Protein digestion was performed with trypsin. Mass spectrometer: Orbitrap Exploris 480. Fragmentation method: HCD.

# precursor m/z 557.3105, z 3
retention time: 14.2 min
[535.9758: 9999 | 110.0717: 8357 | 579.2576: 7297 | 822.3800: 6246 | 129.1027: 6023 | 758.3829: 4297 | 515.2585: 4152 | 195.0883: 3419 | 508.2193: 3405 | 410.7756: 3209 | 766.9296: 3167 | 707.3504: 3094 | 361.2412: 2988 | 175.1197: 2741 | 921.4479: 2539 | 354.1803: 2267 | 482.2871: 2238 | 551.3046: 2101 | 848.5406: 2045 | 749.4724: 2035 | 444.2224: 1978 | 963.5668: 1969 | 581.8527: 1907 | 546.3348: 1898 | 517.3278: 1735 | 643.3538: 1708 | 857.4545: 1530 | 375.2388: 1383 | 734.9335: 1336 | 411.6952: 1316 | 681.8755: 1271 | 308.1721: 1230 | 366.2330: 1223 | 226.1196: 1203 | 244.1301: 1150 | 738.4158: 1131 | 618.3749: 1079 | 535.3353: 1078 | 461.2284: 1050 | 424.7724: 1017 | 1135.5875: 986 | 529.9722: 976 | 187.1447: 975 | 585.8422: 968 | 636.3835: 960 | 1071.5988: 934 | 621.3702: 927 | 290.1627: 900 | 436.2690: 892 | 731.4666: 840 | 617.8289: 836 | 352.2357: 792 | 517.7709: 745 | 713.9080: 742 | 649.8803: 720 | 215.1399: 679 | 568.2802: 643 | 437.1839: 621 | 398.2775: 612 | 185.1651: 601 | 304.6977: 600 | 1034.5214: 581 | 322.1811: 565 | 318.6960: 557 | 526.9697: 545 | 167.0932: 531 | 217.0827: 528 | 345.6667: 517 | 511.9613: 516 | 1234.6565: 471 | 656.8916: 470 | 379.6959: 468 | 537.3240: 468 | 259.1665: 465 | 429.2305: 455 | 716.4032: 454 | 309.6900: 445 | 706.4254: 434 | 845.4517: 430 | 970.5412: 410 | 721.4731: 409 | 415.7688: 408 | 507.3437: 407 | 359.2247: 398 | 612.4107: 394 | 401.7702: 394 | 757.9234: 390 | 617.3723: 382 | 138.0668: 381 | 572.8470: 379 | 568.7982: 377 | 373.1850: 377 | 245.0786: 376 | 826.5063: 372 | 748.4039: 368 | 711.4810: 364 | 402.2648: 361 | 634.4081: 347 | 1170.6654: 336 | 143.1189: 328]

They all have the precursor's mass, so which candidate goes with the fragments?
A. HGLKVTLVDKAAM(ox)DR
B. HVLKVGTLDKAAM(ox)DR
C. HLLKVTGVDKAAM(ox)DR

Choice A (HGLKVTLVDKAAM(ox)DR).

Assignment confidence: 0.99
Assignments:
- 175.1197: y1
- 437.1839: y3
- 508.2193: y4
- 579.2576: y5
- 707.3504: y6
- 354.1803: y6(2+)
- 822.3800: y7
- 411.6952: y7(2+)
- 921.4479: y8
- 461.2284: y8(2+)
- 517.7709: y9(2+)
- 1135.5875: y10
- 1234.6565: y11
- 617.8289: y11(2+)
- 681.8755: y12(2+)
- 738.4158: y13(2+)
- 766.9296: y14(2+)
- 195.0883: b2
- 308.1721: b3
- 436.2690: b4
- 535.3353: b5
- 636.3835: b6
- 318.6960: b6(2+)
- 749.4724: b7
- 375.2388: b7(2+)
- 848.5406: b8
- 424.7724: b8(2+)
- 963.5668: b9
- 482.2871: b9(2+)
- 546.3348: b10(2+)
- 581.8527: b11(2+)
- 617.3723: b12(2+)
- 748.4039: b14(2+)
- 373.1850: y3-CH4SO
- 444.2224: y4-CH4SO
- 515.2585: y5-CH4SO
- 643.3538: y6-CH4SO
- 322.1811: y6-CH4SO(2+)
- 345.6667: y6-NH3(2+)
- 758.3829: y7-CH4SO
- 379.6959: y7-CH4SO(2+)
- 857.4545: y8-CH4SO
- 429.2305: y8-CH4SO(2+)
- 970.5412: y9-CH4SO
- 649.8803: y12-CH4SO(2+)
- 734.9335: y14-CH4SO(2+)
- 757.9234: y14-H2O(2+)
- 290.1627: b3-H2O
- 517.3278: b5-H2O
- 259.1665: b5-H2O(2+)
- 618.3749: b6-H2O
- 309.6900: b6-H2O(2+)
- 366.2330: b7-H2O(2+)
- 415.7688: b8-H2O(2+)
- 537.3240: b10-H2O(2+)
- 572.8470: b11-H2O(2+)
- 167.0932: a2
- 507.3437: a5
- 721.4731: a7
- 535.9758: precursor-CH4SO(3+)
- 551.3046: precursor-H2O(3+)
- 187.1447: TL-CO internal
- 215.1399: TL internal
- 244.1301: DK internal
- 398.2775: GLKV internal
- 110.0717: imm. H